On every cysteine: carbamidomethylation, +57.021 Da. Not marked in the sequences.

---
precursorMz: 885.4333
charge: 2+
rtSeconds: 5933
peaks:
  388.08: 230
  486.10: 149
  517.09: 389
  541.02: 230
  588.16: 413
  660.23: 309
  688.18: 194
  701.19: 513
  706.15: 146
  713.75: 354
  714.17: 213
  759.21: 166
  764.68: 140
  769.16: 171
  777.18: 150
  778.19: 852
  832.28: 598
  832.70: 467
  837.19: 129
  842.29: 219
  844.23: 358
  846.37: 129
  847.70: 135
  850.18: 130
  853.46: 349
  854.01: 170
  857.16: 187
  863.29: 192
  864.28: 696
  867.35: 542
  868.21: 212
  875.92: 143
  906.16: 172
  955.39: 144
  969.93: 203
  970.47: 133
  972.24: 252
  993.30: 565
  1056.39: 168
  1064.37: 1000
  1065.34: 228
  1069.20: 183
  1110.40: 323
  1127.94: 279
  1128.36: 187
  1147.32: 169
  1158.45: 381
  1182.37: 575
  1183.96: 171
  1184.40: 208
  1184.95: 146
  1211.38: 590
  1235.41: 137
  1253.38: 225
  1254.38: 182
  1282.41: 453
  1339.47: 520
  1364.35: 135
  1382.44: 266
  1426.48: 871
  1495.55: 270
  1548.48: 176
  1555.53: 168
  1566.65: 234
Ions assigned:
m/z 388.08: y4
m/z 517.09: y5 +E
m/z 588.16: y6 +A
m/z 701.19: y7 +L
m/z 864.28: y8 +Y
m/z 993.30: y9 +E
m/z 1064.37: y10 +A
m/z 1211.38: y11 +M[Oxidation]
m/z 1282.41: y12 +A
m/z 1339.47: y13 +G
m/z 1426.48: y14 +S
m/z 713.75: y14^2+
m/z 1555.53: y15 +E
m/z 778.19: y15^2+
m/z 706.15: b7
m/z 777.18: b8 +A
m/z 906.16: b9 +E
m/z 1069.20: b10 +Y
m/z 1182.37: b11 +L
m/z 1253.38: b12 +A
m/z 1382.44: b13 +E
m/z 1495.55: b14 +L
m/z 1566.65: b15 +A
m/z 541.02: b6-H2O
m/z 688.18: b7-H2O
m/z 759.21: b8-H2O
m/z 1235.41: b12-H2O
m/z 1364.35: b13-H2O
m/z 1548.48: b15-H2O
m/z 1065.34: y10 isotope
m/z 1254.38: b12 isotope
Best candidate: TLESGAM[Oxidation]AEYLAELAGK
P(correct): 99%
Competing matches: none found
Mods: oxidation on M7; Molecular formula: C76H124N18O28S; Explained intensity: 59%; Bonds covered: 14 of 16; Protein: Enolase (eno, A0A7Y2W567); Measured neutral mass: 1768.852 Da; Order not fixed by the main ion series: T1-L2, G16-K17

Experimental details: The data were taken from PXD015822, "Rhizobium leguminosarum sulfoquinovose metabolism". The biological source of the sample is Rhizobium cf. leguminosarum. Sample details: material: whole cell lysate; treatment: sulfoquinovose. Proteolytic enzyme: trypsin. Mass spectrometer LTQ Orbitrap Elite, fragmentation CID. Fragment masses are of low resolution, good to about 0.5 m/z.